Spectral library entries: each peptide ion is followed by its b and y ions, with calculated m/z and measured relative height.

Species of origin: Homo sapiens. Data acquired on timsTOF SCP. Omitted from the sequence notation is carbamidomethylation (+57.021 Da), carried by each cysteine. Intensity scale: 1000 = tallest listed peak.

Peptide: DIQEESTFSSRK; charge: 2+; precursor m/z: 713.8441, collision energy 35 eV
```text
m/z 303.214, intensità 424 y2
m/z 357.177, intensità 398 b3
m/z 390.246, intensità 332 y3
m/z 477.278, intensità 490 y4
m/z 486.219, intensità 525 b4
m/z 615.262, intensità 347 b5
m/z 624.346, intensità 454 y5
m/z 725.394, intensità 1000 y6
m/z 803.342, intensità 561 b7
m/z 812.426, intensità 556 y7
m/z 941.469, intensità 245 y8
m/z 1070.511, intensità 424 y9
m/z 1198.570, intensità 286 y10
```

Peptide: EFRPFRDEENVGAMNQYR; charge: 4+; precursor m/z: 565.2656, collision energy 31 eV
```text
m/z 338.182, intensità 308 y2
m/z 339.174, intensità 375 b5++
m/z 356.166, intensità 456 y5++
m/z 433.219, intensità 405 b3
m/z 466.241, intensità 494 y3
m/z 474.738, intensità 405 b7++
m/z 539.259, intensità 494 b8++
m/z 580.284, intensità 1000 y4
m/z 603.781, intensità 473 b9++
m/z 660.802, intensità 907 b10++
m/z 710.336, intensità 375 b11++
m/z 711.324, intensità 363 y5
m/z 713.307, intensità 165 y12++
m/z 738.847, intensità 620 b12++
m/z 774.365, intensità 983 b13++
m/z 782.361, intensità 481 y6
m/z 791.357, intensità 279 y13++
m/z 839.383, intensità 312 y7
m/z 938.451, intensità 367 y8
```

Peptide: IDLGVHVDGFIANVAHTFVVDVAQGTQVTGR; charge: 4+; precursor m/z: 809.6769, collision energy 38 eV
```text
m/z 333.188, intensità 373 y3
m/z 342.202, intensità 1000 b3
m/z 432.257, intensità 1000 y4
m/z 560.315, intensità 385 y5
m/z 566.291, intensità 708 y11++
m/z 583.814, intensità 758 b11++
m/z 635.351, intensità 758 b6
m/z 676.354, intensità 882 b13++
m/z 718.384, intensità 509 y7
m/z 829.936, intensità 721 b16++
m/z 846.443, intensità 491 y8
m/z 880.460, intensità 472 b17++
m/z 953.994, intensità 795 b18++
m/z 1003.528, intensità 553 b19++
m/z 1288.169, intensità 342 b25++
```

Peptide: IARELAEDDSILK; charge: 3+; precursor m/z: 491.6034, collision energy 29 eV
```text
m/z 260.197, intensità 337 y2
m/z 341.230, intensità 246 b3
m/z 345.687, intensità 432 y6++
m/z 373.281, intensità 356 y3
m/z 460.313, intensità 492 y4
m/z 470.272, intensità 613 b4
m/z 507.249, intensità 372 b9++
m/z 550.765, intensità 106 b10++
m/z 575.340, intensità 214 y5
m/z 583.356, intensità 635 b5
m/z 644.841, intensità 441 y11++
m/z 654.393, intensità 847 b6
m/z 680.359, intensità 1000 y12++
m/z 690.367, intensità 484 y6
m/z 783.436, intensità 112 b7
m/z 819.409, intensità 432 y7
m/z 890.447, intensità 356 y8
m/z 898.463, intensità 261 b8
m/z 1013.490, intensità 207 b9
m/z 1100.522, intensità 95 b10
m/z 1213.606, intensità 97 b11
```

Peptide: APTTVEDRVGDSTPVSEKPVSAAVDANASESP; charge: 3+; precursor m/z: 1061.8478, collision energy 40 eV
```text
m/z 332.145, intensità 677 y3
m/z 371.193, intensità 492 b4
m/z 419.177, intensità 895 y4
m/z 470.261, intensità 693 b5
m/z 490.214, intensità 613 y5
m/z 599.304, intensità 314 b6
m/z 604.257, intensità 791 y6
m/z 763.378, intensità 774 b15++
m/z 790.321, intensità 1000 y8
m/z 889.390, intensità 766 y9
m/z 927.958, intensità 282 y19++
m/z 935.463, intensità 677 b18++
m/z 960.427, intensità 693 y10
m/z 978.481, intensità 718 y20++
m/z 1197.611, intensità 532 b24++
m/z 1491.220, intensità 452 b30++
```

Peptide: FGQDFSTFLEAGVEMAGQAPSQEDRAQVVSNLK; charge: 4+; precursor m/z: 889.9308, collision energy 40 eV
```text
m/z 461.272, intensità 244 y4
m/z 595.251, intensità 474 b5
m/z 659.409, intensità 316 y6
m/z 783.331, intensità 263 b7
m/z 785.913, intensità 1000 y14++
m/z 821.431, intensità 837 y15++
m/z 885.461, intensità 440 y16++
m/z 913.971, intensità 421 y17++
m/z 930.399, intensità 521 b8
m/z 949.490, intensità 440 y18++
m/z 1015.010, intensità 397 y19++
m/z 1079.531, intensità 536 y20++
m/z 1172.526, intensità 211 b10
m/z 1243.563, intensità 206 b11
m/z 1300.584, intensità 234 b12
m/z 1399.653, intensità 254 b13
```

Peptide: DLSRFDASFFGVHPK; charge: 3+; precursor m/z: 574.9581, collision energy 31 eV
```text
m/z 229.118, intensità 89 b2
m/z 244.166, intensità 157 y2
m/z 316.150, intensità 43 b3
m/z 342.695, intensità 201 y6++
m/z 367.677, intensità 84 b6++
m/z 381.224, intensità 316 y3
m/z 403.196, intensità 94 b7++
m/z 416.229, intensità 132 y7++
m/z 446.712, intensità 152 b8++
m/z 459.745, intensità 80 y8++
m/z 472.251, intensità 107 b4
m/z 480.293, intensità 422 y4
m/z 520.246, intensità 71 b9++
m/z 537.314, intensità 1000 y5
m/z 619.320, intensità 48 b5
m/z 622.291, intensità 61 b11++
m/z 626.311, intensità 102 y11++
m/z 684.383, intensità 942 y6
m/z 704.362, intensità 39 y12++
m/z 734.347, intensità 273 b6
m/z 740.354, intensità 107 b13++
m/z 747.878, intensità 140 y13++
m/z 805.384, intensità 288 b7
m/z 831.451, intensità 118 y7
m/z 892.416, intensità 453 b8
m/z 918.483, intensità 111 y8
m/z 1039.484, intensità 163 b9
m/z 1251.616, intensità 9 y11
m/z 1342.643, intensità 69 b12
```

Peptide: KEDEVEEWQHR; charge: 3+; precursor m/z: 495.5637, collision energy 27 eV
```text
m/z 258.145, intensità 289 b2
m/z 312.178, intensità 970 y2
m/z 373.172, intensità 248 b3
m/z 378.183, intensità 300 y5++
m/z 440.236, intensità 796 y3
m/z 442.704, intensità 273 y6++
m/z 492.238, intensità 317 y7++
m/z 502.214, intensità 141 b4
m/z 556.760, intensità 375 y8++
m/z 601.283, intensità 1000 b5
m/z 614.273, intensità 311 y9++
m/z 626.316, intensità 488 y4
m/z 678.794, intensità 240 y10++
m/z 730.325, intensità 196 b6
m/z 755.358, intensità 146 y5
m/z 859.368, intensità 311 b7
m/z 884.401, intensità 309 y6
```

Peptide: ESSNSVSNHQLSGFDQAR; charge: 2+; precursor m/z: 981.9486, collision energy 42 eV
```text
m/z 374.215, intensità 1000 y3
m/z 489.242, intensità 480 y4
m/z 691.289, intensità 520 b7
m/z 693.331, intensità 279 y6
m/z 780.363, intensità 221 y7
m/z 805.332, intensità 250 b8
m/z 893.448, intensità 338 y8
m/z 942.391, intensità 402 b9
m/z 1359.640, intensità 319 y12
```

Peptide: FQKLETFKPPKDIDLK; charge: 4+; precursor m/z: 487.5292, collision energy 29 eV
```text
m/z 260.197, intensità 838 y2
m/z 276.134, intensità 1000 b2
m/z 375.224, intensità 743 y3
m/z 463.271, intensità 331 y8++
m/z 488.308, intensità 603 y4
m/z 517.313, intensità 801 b4
m/z 527.319, intensità 868 y9++
m/z 603.335, intensità 640 y5
m/z 646.356, intensità 551 b5
m/z 731.430, intensità 853 y6
m/z 772.440, intensità 625 y13++
m/z 828.483, intensità 493 y7
m/z 894.472, intensità 368 b7
m/z 925.535, intensità 441 y8
```

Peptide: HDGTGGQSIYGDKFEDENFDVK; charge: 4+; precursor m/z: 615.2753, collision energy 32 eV
```text
m/z 246.181, intensità 476 y2
m/z 361.208, intensità 152 y3
m/z 411.162, intensità 538 b4
m/z 468.184, intensità 593 b5
m/z 508.277, intensità 538 y4
m/z 508.725, intensità 800 b10++
m/z 525.205, intensità 421 b6
m/z 653.264, intensità 593 b7
m/z 721.825, intensità 1000 y12++
m/z 740.296, intensità 400 b8
m/z 751.362, intensità 642 y6
m/z 803.357, intensità 779 y13++
m/z 853.380, intensità 400 b9
m/z 854.366, intensità 800 b16++
m/z 866.389, intensità 400 y7
m/z 903.415, intensità 510 y15++
m/z 967.444, intensità 435 y16++
m/z 995.432, intensità 565 y8
```